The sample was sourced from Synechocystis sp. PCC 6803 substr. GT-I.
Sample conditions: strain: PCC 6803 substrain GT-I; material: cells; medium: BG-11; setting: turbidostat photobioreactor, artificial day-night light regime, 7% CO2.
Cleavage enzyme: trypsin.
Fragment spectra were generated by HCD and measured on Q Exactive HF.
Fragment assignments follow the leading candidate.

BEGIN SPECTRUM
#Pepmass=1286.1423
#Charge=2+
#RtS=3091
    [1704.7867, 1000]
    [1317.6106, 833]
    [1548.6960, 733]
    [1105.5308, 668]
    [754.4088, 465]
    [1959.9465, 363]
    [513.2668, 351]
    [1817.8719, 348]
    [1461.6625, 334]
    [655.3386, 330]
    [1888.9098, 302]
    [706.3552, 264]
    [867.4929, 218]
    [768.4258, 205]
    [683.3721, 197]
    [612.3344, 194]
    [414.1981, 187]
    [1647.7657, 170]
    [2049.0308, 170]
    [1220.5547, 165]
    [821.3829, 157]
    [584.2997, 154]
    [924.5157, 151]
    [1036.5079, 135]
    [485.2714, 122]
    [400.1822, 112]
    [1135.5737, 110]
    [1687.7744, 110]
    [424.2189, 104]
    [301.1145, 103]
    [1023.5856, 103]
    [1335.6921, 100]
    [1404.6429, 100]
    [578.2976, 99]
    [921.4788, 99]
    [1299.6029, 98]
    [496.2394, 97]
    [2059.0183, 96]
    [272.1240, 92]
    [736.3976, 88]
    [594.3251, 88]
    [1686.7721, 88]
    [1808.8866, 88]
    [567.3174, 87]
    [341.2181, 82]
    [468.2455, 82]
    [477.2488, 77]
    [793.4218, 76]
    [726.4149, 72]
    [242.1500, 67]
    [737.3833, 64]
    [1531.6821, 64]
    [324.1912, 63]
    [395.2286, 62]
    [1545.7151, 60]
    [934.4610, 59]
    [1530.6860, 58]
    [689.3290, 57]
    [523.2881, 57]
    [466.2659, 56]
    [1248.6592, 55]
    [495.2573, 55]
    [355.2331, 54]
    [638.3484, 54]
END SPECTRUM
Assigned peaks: 477.25 = y4, 578.30 = y5, 706.36 = y6, 821.38 = y7, 934.46 = y8, 1105.53 = y10, 1220.55 = y11, 1317.61 = y12, 1404.64 = y13, 1461.66 = y14, 1548.70 = y15, 1647.77 = y16, 1704.79 = y17, 1817.87 = y18, 1888.91 = y19, 1959.95 = y20, 2059.02 = y21, 272.12 = b3, 400.18 = b4, 513.27 = b5, 612.33 = b6, 683.37 = b7, 754.41 = b8, 867.49 = b9, 924.52 = b10, 1023.59 = b11, 689.33 = y6-NH3, 1299.60 = y12-H2O, 1530.69 = y15-H2O, 1531.68 = y15-NH3, 1686.77 = y17-H2O, 495.26 = b5-H2O, 496.24 = b5-NH3, 594.33 = b6-H2O, 736.40 = b8-H2O, 737.38 = b8-NH3, 485.27 = a5, 726.41 = a8, 242.15 = QL internal, 301.11 = GDQ internal, 341.22 = QLV internal, 355.23 = LVAA internal, 414.20 = GDQL internal, 1687.77 = y17-H2O isotope
Potential peptides: {"VGDQLVAAIGVSGSPN[Deamidated]GNLDQTC[Carbamidomethyl]GLK": "98%"}
Formula: C107H179N31O40S | Calculated monoisotopic mass: 2570.2646 Da | Precursor mass error: +2.1 ppm | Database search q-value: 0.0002 | Taxon: Synechocystis sp. | Precursor neutral mass: 2570.270 Da | Order taken from the database: V1-D3, G17-N18, C23-K26